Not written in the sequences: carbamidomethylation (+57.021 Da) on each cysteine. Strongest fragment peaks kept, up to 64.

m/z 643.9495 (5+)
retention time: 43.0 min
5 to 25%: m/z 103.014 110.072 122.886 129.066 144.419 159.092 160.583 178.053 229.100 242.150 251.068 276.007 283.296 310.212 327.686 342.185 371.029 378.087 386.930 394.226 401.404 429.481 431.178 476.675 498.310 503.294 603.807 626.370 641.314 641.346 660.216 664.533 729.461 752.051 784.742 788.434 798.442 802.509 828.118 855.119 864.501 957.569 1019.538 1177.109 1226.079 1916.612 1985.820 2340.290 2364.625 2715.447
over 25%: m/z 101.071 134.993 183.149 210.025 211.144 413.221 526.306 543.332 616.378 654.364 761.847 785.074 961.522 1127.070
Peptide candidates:
#1 PMIALQPLVTDDPTQVHHHQEVILVQTR - 90%
Elemental formula: C142H231N41O42S
Share of listed intensity explained: 46%
Taxon: Homo sapiens
Fragment annotation:
503.294: y4+
616.378: y5+
729.461: y6+
957.569: y8+
798.442: y13++
961.522: y16++
641.346: y16+++
1127.070: y19++
784.742: y20+++
229.100: b2+
342.185: b3+
413.221: b4+
526.306: b5+
654.364: b6+
864.501: b8+
498.310: a5+
626.370: a6+
310.212: int. PLV
431.178: int. VTDD
641.314: int. PLVTDD
101.071: Q immonium
110.072: H immonium

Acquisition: The biological source of the sample is Homo sapiens. Conditions of this sample: strain: U2OS; material: cells; extract: SUMO-modified peptides enriched; method: Q Exactive HF, fractionated; fraction: fraction 0. MS2 fragmentation method: HCD.